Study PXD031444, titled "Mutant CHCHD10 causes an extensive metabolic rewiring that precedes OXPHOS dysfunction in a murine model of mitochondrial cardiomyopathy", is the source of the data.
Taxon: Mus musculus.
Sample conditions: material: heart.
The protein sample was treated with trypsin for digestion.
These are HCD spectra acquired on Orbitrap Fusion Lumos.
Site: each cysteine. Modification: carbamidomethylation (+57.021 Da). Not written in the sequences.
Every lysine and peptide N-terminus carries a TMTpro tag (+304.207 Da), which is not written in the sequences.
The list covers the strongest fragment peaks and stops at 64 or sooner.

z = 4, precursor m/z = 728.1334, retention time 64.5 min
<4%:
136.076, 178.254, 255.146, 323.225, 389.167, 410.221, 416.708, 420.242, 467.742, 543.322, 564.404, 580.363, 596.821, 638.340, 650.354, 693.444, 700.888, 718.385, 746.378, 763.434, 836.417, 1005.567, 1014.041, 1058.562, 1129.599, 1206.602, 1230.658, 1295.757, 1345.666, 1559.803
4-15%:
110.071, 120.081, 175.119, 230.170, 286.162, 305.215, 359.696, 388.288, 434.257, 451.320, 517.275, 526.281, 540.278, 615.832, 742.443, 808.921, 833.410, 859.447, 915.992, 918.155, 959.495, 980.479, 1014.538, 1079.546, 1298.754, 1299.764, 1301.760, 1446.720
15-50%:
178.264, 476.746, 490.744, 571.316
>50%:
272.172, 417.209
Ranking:
1) EHFDFVLTSEAVGCPKPDPR | high, 99%
Modified residues: only the fixed ones
Molecular formula: C118[13C]14H203N29[15N]4O38S
Monoisotopic mass: 2908.5039 Da
Precursor error: +0.2 ppm
Share of listed intensity explained: 69%
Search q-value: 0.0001
Protein match: Haloacid dehalogenase-like hydrolase domain-containing protein 3 (Hdhd3, Q9CYW4)
Precursor neutral mass: 2908.504 Da
Peaks accounted for:
ion	m/z
imm. H	110.071
imm. F	120.081
y1	175.119
y2-NH3	255.146
y2	272.172
b2^2	286.162
whole tag	305.215
b3^2	359.696
internal TSEA	389.167
b4^2	417.209
b1	434.257
b5^2	490.744
b6^2	540.278
a2	543.322
b2	571.316
b7^2	596.821
y8^2	615.832
b8-H2O^2	638.340
y10^2	700.888
b3	718.385
internal PKPD	742.443
b10-H2O^2	746.378
y12^2	808.921
b4	833.410
y13^2	859.447
y14^2	915.992
b5	980.479
b6	1079.546
y8	1230.658
Apparently also in the isolation window: DMVILEK/2 at m/z 728.44, with y1 451.320, y2 580.363, b3 650.354, y3 693.444, b4 763.434, b6 1005.567